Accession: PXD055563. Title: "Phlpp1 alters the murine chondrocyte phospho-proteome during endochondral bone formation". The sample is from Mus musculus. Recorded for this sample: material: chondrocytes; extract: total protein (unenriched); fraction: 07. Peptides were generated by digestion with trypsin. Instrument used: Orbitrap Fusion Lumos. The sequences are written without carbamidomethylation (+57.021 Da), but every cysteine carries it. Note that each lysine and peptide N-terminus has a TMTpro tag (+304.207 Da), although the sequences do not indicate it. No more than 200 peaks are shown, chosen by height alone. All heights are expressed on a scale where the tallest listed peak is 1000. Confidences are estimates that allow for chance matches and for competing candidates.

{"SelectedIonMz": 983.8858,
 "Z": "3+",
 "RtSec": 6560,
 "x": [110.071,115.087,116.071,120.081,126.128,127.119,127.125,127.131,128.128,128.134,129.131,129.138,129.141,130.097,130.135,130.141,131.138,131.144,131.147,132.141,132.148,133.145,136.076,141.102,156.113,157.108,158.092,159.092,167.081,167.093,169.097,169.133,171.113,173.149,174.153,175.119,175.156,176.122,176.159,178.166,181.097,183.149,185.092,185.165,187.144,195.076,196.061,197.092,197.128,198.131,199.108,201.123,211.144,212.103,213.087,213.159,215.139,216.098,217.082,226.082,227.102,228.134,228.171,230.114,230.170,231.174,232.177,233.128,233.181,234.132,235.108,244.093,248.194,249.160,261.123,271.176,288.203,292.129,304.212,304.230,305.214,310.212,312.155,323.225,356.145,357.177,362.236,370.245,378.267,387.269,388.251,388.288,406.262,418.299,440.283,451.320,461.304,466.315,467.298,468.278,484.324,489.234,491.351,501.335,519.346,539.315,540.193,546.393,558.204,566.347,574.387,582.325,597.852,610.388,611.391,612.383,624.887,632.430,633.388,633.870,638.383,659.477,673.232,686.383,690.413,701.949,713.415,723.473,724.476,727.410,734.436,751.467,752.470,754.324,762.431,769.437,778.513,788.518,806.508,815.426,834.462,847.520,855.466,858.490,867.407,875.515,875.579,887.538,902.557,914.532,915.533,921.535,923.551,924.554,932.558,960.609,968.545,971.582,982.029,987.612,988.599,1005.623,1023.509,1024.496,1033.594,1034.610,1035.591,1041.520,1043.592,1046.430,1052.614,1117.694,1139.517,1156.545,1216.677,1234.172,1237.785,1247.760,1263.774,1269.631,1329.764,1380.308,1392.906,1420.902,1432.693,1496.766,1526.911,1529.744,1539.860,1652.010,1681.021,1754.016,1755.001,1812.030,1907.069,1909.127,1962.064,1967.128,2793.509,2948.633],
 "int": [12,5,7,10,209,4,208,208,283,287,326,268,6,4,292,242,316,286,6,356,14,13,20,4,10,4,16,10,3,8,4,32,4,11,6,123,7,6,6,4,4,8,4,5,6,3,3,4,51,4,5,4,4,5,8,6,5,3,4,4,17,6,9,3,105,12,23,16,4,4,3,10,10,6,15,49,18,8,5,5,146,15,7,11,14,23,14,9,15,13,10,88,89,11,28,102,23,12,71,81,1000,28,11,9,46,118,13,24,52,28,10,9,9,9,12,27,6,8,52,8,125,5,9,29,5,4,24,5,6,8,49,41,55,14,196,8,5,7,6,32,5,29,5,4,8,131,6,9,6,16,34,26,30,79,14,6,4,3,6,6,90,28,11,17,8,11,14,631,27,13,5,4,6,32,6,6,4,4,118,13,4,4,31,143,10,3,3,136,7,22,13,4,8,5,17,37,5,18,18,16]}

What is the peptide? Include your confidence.
TINEILKPYIDPEESDPVIR
Est. probability: 0.99
Lower-ranked matches: none found

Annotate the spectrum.
126.128  reporter
127.119  reporter
127.125  reporter
127.131  reporter
128.128  reporter
128.134  reporter
129.131  reporter
129.138  reporter
129.141  reporter
130.135  reporter
130.141  reporter
131.138  reporter
131.144  reporter
131.147  reporter
132.141  reporter
132.148  reporter
133.145  reporter
136.076  immonium Y
157.108  y1-H2O
158.092  y1-NH3
169.133  int PV-CO
175.119  y1
176.122  y1 isotope
185.092  int DP-CO
185.165  int VI-CO
197.128  int PV
198.131  int PV isotope
199.108  int PE-CO
213.087  int DP
213.159  int VI
216.098  int NE-CO
217.082  int ES
226.082  int NE-H2O
227.102  int PE
228.134  int IN
233.128  int PY-CO
234.132  int PY-CO isotope
244.093  int NE
261.123  int PY
271.176  y2-NH3
288.203  y2
305.214  intact tag
310.212  int PVI
312.155  int DPV
356.145  int PEE
357.177  int INE
370.245  y3-NH3
378.267  a1
387.269  y3
406.262  b1
466.315  y4-H2O
467.298  y4-NH3
484.324  y4
489.234  int PYID
491.351  a2
501.335  b2-H2O
519.346  b2
546.393  int LK
558.204  int PEESD
582.325  y5-NH3
633.388  b3
659.477  int ILK
686.383  y6
701.949  b7-H2O++
734.436  a4
762.431  b4
788.518  int EILK
806.508  int LKPY
815.426  y7
847.520  a5
858.490  b5-NH3
875.515  b5
960.609  a6
971.582  b6-NH3
988.599  b6
1023.509  y9-H2O
1024.496  y9-NH3
1041.520  y9
1139.517  y10-NH3
1156.545  y10
1269.631  y11
1392.906  a7
1420.902  b7
1432.693  y12
1529.744  y13
1681.021  b9
1909.127  b11
1962.064  y14
Another precursor seems to contribute: YAVLYQPLFDK/2 at m/z 983.07, with y1 451.320, b2 539.315, y2 566.347, b3 638.383, y3 713.415, b4 751.467, b5 914.532, y5 923.551